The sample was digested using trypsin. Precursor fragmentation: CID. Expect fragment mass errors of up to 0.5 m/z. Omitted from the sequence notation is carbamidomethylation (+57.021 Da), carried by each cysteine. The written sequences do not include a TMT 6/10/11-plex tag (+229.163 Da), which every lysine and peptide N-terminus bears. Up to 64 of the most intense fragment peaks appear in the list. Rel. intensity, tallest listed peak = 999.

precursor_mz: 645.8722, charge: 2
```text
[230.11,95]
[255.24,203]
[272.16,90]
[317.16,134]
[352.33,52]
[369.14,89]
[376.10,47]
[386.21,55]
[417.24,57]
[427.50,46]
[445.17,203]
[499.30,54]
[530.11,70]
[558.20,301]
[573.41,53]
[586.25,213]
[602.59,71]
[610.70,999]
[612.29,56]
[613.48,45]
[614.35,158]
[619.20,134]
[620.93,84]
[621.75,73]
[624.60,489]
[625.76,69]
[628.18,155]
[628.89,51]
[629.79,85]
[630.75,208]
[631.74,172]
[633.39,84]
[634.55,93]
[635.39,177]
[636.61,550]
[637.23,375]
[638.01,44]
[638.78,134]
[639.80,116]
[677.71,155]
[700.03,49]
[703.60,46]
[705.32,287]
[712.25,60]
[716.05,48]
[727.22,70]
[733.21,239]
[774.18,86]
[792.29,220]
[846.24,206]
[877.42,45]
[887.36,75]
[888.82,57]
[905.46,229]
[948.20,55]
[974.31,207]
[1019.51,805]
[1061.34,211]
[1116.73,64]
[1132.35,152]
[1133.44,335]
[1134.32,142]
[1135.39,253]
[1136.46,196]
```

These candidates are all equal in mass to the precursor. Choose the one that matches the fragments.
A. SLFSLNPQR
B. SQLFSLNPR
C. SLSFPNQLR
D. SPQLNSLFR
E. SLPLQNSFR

SQLFSLNPR, candidate B. b and y ion matches: 3 for A, 15 for B, 5 for C, 5 for D and 3 for E.

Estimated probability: 99%
Explained peaks: 272.16: y2, 317.16: b1, 369.14: y3-NH3, 386.21: y3, 417.24: a2, 445.17: b2, 499.30: y4, 530.11: a3, 558.20: b3, 586.25: y5, 636.61: precursor-H2O^2, 705.32: b4, 733.21: y6, 792.29: b5, 846.24: y7, 877.42: a6, 887.36: b6-H2O, 905.46: b6, 974.31: y8, 1019.51: b7